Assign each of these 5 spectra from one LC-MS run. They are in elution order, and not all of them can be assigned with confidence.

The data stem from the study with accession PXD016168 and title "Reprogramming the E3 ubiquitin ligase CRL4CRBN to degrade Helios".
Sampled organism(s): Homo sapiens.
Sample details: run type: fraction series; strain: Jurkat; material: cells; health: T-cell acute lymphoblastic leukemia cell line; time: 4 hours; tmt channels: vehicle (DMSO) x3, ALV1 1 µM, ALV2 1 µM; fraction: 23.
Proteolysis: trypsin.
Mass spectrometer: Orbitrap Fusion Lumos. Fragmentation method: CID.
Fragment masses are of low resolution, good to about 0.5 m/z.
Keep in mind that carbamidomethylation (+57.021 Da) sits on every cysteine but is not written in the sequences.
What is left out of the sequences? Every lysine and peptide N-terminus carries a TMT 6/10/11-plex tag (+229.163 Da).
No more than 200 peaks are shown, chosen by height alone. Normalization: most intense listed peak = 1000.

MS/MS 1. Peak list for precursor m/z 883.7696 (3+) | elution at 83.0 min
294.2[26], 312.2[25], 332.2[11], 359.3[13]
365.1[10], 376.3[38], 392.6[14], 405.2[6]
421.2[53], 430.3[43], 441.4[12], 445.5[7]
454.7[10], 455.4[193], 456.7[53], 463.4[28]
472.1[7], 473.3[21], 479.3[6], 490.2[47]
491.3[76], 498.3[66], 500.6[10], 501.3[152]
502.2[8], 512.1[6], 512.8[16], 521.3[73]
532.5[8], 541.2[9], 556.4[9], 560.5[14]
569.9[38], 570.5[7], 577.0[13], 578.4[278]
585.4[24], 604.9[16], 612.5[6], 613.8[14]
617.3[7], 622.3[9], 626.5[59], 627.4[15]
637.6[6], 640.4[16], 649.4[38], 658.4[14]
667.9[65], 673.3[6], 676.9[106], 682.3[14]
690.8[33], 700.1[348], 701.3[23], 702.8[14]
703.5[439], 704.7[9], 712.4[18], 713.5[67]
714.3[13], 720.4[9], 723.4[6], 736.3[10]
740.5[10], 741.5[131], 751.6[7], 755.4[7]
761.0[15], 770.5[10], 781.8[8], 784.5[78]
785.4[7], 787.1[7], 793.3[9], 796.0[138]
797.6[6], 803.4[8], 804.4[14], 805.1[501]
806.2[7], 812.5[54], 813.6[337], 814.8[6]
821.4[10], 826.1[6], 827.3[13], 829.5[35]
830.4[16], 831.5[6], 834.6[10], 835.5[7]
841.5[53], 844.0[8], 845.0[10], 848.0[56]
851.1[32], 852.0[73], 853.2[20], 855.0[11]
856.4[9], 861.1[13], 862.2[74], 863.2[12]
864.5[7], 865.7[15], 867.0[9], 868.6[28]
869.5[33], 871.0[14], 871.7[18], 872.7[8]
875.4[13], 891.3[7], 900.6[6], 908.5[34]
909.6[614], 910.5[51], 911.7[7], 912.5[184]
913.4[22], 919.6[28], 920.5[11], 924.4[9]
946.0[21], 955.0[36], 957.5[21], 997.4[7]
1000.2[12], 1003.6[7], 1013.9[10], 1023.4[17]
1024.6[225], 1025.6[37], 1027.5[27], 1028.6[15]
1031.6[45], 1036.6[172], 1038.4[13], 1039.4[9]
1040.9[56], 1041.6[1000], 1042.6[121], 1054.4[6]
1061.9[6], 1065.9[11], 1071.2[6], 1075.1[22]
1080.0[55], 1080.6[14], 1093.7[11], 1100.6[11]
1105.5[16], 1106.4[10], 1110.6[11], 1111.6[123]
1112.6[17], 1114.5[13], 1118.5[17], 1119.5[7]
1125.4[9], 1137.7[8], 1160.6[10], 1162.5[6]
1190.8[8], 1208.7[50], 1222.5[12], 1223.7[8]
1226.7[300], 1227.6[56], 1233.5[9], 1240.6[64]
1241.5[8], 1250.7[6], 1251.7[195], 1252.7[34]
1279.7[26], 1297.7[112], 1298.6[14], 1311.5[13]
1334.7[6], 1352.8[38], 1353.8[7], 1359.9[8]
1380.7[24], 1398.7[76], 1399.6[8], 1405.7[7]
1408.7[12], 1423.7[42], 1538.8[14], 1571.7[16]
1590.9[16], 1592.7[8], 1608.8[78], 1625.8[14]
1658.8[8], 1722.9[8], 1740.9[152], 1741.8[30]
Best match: EAAPDAGAEPITADSDPAYSS[Formyl]K (fairly confident)
Mods: formylation on S21
Monoisotopic mass: 2648.2859 Da
Bonds covered: 18 of 21
Order taken from the database: E1-A2, P4-D5, P10-I11
Assignments:
* 376.3 = y1
* 491.3 = y2
* 578.4 = y3
* 741.5 = y4
* 812.5 = y5
* 909.6 = y6
* 455.4 = y6++
* 1024.6 = y7
* 1111.6 = y8
* 1226.7 = y9
* 1297.7 = y10
* 649.4 = y10++
* 1398.7 = y11
* 700.1 = y11++
* 1608.8 = y13
* 805.1 = y13++
* 869.5 = y14++
* 1075.1 = y19++
* 430.3 = b2
* 501.3 = b3
* 713.5 = b5
* 784.5 = b6
* 841.5 = b7
* 912.5 = b8
* 1041.6 = b9
* 1251.7 = b11
* 626.5 = b11++
* 1352.8 = b12
* 676.9 = b12++
* 1423.7 = b13
* 813.6 = b15++
* 1740.9 = b16
* 919.6 = b17++
* 955.0 = b18++
* 1036.6 = b19++
* 1208.7 = y9-H2O
* 1279.7 = y10-H2O
* 1380.7 = y11-H2O
* 796.0 = y13-H2O++
* 703.5 = b13-H2O++
* 1027.5 = b19-H2O++
* 502.2 = b3 isotope
* 714.3 = b5 isotope
* 785.4 = b6 isotope
* 913.4 = b8 isotope
* 1025.6 = y7 isotope
* 1042.6 = b9 isotope
* 1112.6 = y8 isotope
* 1227.6 = y9 isotope
* 1252.7 = b11 isotope
* 1298.6 = y10 isotope
* 1353.8 = b12 isotope
* 1399.6 = y11 isotope
* 1741.8 = b16 isotope

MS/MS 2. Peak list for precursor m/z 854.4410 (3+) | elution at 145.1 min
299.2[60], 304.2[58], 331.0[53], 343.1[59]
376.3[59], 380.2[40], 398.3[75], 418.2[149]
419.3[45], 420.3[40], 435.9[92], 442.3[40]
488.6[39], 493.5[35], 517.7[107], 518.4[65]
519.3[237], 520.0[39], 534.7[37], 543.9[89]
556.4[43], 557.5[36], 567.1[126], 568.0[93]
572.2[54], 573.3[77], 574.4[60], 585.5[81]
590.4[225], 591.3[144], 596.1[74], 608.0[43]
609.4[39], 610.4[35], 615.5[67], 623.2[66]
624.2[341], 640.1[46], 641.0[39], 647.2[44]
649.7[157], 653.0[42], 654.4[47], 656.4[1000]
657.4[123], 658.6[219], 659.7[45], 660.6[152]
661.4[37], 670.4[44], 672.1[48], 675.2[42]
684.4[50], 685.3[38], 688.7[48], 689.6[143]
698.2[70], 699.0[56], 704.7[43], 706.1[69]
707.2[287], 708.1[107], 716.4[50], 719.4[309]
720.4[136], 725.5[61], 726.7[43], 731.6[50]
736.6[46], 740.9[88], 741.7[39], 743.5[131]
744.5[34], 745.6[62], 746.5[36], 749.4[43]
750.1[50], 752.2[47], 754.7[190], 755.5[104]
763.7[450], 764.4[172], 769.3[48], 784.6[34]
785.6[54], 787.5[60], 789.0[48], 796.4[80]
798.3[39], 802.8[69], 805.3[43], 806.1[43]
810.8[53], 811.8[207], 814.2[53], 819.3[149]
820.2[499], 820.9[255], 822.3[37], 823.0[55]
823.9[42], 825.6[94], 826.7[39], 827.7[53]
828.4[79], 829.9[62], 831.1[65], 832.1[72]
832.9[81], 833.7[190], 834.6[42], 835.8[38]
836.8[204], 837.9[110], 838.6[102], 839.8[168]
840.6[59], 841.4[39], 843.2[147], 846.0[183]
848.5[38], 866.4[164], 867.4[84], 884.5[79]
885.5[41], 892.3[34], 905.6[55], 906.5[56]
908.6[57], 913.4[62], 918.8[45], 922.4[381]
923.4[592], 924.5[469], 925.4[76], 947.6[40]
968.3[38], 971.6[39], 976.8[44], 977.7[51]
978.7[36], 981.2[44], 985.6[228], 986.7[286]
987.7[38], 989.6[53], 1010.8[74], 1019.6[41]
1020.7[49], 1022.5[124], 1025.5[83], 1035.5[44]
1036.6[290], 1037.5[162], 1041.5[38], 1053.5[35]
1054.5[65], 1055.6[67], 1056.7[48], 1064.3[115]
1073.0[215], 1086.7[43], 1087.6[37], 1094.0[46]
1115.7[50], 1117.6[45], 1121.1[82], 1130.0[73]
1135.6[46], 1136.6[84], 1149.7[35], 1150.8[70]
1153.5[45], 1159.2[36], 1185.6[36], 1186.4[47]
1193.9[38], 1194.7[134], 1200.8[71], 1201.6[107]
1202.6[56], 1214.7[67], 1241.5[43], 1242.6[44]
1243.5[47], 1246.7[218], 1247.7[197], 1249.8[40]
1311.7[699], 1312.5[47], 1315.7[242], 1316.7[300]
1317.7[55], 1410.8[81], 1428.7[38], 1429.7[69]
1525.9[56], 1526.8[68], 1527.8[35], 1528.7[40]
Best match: QQVASLETNDPILGFQ[Deamidated]ATNER (fairly confident)
Mods: deamidation on Q16
Monoisotopic mass: 2560.2972 Da
Bonds covered: 14 of 20
Order taken from the database: Q1-V3, L6-E7, T8-D10, E20-R21
Assignments:
* 304.2 = y2
* 418.2 = y3
* 519.3 = y4
* 590.4 = y5
* 719.4 = y6
* 866.4 = y7
* 923.4 = y8
* 1036.6 = y9
* 1149.7 = y10
* 1246.7 = y11
* 624.2 = y11++
* 585.5 = b3
* 656.4 = b4
* 743.5 = b5
* 985.6 = b7
* 1315.7 = b10
* 658.6 = b10++
* 707.2 = b11++
* 1525.9 = b12
* 763.7 = b12++
* 820.2 = b13++
* 922.4 = b15++
* 986.7 = b16++
* 838.6 = b6-H2O
* 754.7 = b12-H2O++
* 419.3 = y3 isotope
* 657.4 = b4 isotope
* 720.4 = y6 isotope
* 744.5 = b5 isotope
* 867.4 = y7 isotope
* 1037.5 = y9 isotope
* 1247.7 = y11 isotope

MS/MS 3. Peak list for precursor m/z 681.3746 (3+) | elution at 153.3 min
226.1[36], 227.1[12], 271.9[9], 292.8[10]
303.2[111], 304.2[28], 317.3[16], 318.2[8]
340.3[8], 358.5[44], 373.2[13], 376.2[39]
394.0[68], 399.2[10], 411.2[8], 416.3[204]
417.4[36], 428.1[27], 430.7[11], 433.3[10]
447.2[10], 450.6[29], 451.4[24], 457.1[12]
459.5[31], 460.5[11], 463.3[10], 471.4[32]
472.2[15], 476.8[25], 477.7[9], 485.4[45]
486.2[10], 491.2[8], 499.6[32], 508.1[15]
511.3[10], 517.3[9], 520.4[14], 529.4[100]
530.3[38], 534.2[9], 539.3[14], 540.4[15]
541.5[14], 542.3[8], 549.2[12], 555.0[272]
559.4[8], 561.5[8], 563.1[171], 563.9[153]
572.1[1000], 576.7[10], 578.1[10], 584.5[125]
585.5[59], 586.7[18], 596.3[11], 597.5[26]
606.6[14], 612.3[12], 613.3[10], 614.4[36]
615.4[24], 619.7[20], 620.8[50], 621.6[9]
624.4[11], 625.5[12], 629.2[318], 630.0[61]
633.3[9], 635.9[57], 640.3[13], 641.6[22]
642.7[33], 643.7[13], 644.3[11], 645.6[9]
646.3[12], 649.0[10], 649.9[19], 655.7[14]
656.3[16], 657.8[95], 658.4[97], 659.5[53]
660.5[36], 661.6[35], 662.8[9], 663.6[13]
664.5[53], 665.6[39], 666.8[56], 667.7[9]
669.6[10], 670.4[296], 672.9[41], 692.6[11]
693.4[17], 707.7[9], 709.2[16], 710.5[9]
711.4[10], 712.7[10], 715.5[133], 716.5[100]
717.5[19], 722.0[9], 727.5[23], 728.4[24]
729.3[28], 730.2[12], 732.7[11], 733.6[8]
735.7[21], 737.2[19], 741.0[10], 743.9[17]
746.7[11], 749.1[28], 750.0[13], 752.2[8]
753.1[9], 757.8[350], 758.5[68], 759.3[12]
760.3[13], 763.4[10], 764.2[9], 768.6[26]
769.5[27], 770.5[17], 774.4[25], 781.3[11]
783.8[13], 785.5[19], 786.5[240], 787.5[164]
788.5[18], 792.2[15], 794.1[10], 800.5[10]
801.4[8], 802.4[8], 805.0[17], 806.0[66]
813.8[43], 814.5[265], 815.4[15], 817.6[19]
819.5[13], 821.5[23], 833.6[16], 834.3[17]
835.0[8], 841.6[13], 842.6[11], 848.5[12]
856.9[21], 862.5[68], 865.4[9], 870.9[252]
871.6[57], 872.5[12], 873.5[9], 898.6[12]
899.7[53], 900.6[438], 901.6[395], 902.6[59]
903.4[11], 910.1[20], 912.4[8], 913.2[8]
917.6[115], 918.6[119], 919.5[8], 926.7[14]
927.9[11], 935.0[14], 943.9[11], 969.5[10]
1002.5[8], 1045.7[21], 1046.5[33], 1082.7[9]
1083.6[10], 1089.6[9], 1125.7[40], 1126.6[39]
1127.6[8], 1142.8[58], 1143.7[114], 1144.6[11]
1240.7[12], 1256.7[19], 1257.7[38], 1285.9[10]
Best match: QLIMANPQ[Deamidated]MQQLIQR (tentative) or QLIMANPQMQQ[Deamidated]LIQR (doubtful) or QLIMANPQMQ[Deamidated]QLIQR (doubtful)
Assignments (top candidate):
* 303.2 = y2
* 416.3 = y3
* 529.4 = y4
* 1045.7 = y8
* 1142.8 = y9
* 572.1 = y9++
* 664.5 = y11++
* 471.4 = b2
* 584.5 = b3
* 715.5 = b4
* 900.6 = b6
* 1257.7 = b9
* 757.8 = b11++
* 870.9 = b13++
* 769.5 = b5-NH3
* 555.0 = b8-H2O++
* 629.2 = y10++ or b9++
* 786.5 = b5 or y13++
* 417.4 = y3 isotope
* 530.3 = y4 isotope
* 585.5 = b3 isotope
* 770.5 = b5-NH3 isotope

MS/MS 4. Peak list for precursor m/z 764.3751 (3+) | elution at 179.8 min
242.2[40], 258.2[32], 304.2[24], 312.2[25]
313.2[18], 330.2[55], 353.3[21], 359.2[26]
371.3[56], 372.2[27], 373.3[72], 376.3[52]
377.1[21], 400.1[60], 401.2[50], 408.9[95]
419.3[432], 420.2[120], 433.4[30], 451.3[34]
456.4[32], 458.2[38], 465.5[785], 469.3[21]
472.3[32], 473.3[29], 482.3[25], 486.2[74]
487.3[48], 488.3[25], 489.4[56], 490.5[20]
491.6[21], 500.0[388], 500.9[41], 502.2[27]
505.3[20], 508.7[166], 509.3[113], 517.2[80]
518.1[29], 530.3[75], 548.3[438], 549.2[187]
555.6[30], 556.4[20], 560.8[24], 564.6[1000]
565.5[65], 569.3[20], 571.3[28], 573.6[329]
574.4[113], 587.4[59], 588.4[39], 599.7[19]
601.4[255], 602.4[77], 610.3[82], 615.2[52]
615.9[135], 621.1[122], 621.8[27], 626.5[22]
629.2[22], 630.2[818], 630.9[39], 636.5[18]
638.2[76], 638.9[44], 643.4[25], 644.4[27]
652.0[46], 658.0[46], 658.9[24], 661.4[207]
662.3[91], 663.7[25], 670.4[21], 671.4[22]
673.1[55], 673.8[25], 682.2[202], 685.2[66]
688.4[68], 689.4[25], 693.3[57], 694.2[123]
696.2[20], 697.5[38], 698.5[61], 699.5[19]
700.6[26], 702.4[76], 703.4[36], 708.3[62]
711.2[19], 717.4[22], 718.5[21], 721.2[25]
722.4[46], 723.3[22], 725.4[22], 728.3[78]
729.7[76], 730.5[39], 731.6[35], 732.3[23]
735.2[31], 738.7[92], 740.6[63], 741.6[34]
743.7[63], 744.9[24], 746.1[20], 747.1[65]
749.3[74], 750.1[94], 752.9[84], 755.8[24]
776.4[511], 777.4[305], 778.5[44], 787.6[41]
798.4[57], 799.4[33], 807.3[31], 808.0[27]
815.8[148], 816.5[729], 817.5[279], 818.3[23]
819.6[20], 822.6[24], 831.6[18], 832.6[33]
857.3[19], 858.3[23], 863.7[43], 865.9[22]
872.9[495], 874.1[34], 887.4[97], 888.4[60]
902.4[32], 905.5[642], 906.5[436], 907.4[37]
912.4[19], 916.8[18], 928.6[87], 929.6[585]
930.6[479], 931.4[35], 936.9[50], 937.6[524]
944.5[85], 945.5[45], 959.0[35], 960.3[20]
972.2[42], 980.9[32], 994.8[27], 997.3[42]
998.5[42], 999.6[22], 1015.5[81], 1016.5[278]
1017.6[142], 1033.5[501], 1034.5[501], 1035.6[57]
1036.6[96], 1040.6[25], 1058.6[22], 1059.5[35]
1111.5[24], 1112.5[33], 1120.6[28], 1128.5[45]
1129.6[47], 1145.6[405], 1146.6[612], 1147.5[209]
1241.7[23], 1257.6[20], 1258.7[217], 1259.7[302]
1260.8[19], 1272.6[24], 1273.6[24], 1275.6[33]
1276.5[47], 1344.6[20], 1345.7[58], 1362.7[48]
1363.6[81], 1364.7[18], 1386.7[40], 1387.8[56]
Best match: ELESQISELQEDLES[Formyl]ER (fairly confident)
Mods: formylation on S15
Monoisotopic mass: 2290.1015 Da
Bonds covered: 14 of 16
Order taken from the database: E1-L2, E16-R17
Assignments:
* 304.2 = y2
* 419.3 = y3
* 548.3 = y4
* 661.4 = y5
* 776.4 = y6
* 905.5 = y7
* 1033.5 = y8
* 1146.6 = y9
* 1275.6 = y10
* 1362.7 = y11
* 682.2 = y11++
* 738.7 = y12++
* 472.3 = b2
* 601.4 = b3
* 688.4 = b4
* 816.5 = b5
* 408.9 = b5++
* 929.6 = b6
* 465.5 = b6++
* 1145.6 = b8
* 573.6 = b8++
* 1258.7 = b9
* 630.2 = b9++
* 1386.7 = b10
* 694.2 = b10++
* 815.8 = b12++
* 872.9 = b13++
* 887.4 = y7-H2O
* 1015.5 = y8-H2O
* 621.1 = b9-H2O++
* 1016.5 = y8-NH3 or b7
* 420.2 = y3 isotope
* 549.2 = y4 isotope
* 602.4 = b3 isotope
* 662.3 = y5 isotope
* 689.4 = b4 isotope
* 777.4 = y6 isotope
* 817.5 = b5 isotope
* 906.5 = y7 isotope
* 1147.5 = y9 isotope

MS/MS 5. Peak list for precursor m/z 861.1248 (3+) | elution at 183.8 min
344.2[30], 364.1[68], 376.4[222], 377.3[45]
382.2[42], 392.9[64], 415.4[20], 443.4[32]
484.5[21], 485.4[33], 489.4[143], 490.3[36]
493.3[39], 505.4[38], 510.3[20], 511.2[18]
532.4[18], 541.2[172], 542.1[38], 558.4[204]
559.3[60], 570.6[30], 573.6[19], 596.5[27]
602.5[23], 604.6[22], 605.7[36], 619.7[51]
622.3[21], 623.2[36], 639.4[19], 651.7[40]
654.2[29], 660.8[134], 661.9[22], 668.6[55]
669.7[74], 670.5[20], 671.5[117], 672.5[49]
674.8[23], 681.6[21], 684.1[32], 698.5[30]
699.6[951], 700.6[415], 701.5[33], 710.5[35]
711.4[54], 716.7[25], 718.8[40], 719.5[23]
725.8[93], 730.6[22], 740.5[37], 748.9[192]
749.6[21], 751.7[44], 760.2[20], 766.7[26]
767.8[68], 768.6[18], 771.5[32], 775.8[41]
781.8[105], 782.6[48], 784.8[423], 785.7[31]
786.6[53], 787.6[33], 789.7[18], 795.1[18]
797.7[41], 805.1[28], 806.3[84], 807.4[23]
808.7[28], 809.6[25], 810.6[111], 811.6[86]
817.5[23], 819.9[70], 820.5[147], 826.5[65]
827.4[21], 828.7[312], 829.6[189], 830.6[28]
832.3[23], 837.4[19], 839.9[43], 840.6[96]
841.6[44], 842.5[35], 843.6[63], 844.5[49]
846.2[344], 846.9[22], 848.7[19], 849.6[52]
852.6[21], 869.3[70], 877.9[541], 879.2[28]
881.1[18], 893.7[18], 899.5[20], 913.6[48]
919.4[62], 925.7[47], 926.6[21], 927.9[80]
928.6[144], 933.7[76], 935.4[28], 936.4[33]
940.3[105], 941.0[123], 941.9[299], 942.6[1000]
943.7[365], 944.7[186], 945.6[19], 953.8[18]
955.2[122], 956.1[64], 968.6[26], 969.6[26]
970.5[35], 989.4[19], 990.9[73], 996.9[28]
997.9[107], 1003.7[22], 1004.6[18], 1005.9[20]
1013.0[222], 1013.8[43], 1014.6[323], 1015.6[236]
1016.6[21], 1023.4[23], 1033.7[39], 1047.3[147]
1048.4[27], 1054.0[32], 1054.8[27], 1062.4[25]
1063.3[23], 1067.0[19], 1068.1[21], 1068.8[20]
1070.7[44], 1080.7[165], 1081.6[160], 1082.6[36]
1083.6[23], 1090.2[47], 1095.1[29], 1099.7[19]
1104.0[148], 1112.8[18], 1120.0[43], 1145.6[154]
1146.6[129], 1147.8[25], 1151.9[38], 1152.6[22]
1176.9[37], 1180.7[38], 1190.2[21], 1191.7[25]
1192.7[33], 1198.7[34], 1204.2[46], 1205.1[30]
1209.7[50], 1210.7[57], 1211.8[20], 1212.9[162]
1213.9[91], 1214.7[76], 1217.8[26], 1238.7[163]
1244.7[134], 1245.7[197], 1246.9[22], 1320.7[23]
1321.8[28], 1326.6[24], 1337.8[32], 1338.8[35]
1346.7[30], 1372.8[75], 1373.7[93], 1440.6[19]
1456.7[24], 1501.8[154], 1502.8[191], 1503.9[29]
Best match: NVDLLS[Formyl]DMVQEHDEPILK (fairly confident)
Mods: formylation on S6
Monoisotopic mass: 2580.3511 Da
Bonds covered: 16 of 17
Order taken from the database: L5-S6
Assignments:
* 376.4 = y1
* 489.4 = y2
* 602.5 = y3
* 699.6 = y4
* 828.7 = y5
* 943.7 = y6
* 1080.7 = y7
* 1209.7 = y8
* 1337.8 = y9
* 784.8 = y11++
* 1013.0 = y15++
* 344.2 = b1
* 443.4 = b2
* 558.4 = b3
* 671.5 = b4
* 899.5 = b6
* 1014.6 = b7
* 1145.6 = b8
* 1244.7 = b9
* 1372.8 = b10
* 1501.8 = b11
* 877.9 = b13++
* 941.9 = b14++
* 1047.3 = b16++
* 1104.0 = b17++
* 810.6 = y5-H2O
* 377.3 = y1 isotope
* 490.3 = y2 isotope
* 559.3 = b3 isotope
* 672.5 = b4 isotope
* 700.6 = y4 isotope
* 829.6 = y5 isotope
* 944.7 = y6 isotope
* 1015.6 = b7 isotope
* 1146.6 = b8 isotope